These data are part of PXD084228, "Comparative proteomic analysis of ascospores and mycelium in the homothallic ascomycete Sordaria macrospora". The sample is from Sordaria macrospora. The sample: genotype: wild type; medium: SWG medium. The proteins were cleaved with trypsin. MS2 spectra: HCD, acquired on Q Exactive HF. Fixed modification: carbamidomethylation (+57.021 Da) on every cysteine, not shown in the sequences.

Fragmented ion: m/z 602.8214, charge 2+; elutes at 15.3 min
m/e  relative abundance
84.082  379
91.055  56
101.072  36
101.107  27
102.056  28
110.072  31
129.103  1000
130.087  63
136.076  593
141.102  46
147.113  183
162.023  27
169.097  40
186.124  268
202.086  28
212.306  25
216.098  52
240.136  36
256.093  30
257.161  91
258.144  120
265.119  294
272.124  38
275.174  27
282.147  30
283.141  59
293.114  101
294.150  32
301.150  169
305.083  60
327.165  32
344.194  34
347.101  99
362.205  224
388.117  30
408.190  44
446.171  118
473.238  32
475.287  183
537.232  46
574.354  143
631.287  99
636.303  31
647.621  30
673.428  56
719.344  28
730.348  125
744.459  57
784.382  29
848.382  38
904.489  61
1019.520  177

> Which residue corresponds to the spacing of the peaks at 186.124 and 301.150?
The spacing comes out at 115.026. That corresponds to aspartate (D), residue mass 115.027.

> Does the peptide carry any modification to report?
Modifications to report: none.

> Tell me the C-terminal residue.
The residue is lysine (K).

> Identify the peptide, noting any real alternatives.
GKDCAVVLSQK
Confidence in the match: 0.99

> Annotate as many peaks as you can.
y1 = 147.11, y2 = 275.17, y3 = 362.21, y4 = 475.29, y5 = 574.35, y6 = 673.43, y7 = 744.46, y8 = 904.49, y9 = 1019.52, b2 = 186.12, b3 = 301.15, b6 = 631.29, b7 = 730.35, y1-H2O = 129.10, y1-NH3 = 130.09, y2-H2O = 257.16, y2-NH3 = 258.14, y3-H2O = 344.19, b2-NH3 = 169.10, b3-H2O = 283.14, internal DCA = 347.10, internal DCAV = 446.17, imm(K-NH3) = 84.08, imm(Q) = 101.07, imm(K) = 101.11

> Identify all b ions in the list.
b2, b3, b6 and b7.

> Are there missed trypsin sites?
Missed cleavage count: 1; located after K2.

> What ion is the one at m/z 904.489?
Ion: y8. m/z: 904.489. Corresponds to the last 8 residues (CAVVLSQK), charge 1+.

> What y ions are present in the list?
y1, y2, y3, y4, y5, y6, y7, y8 and y9.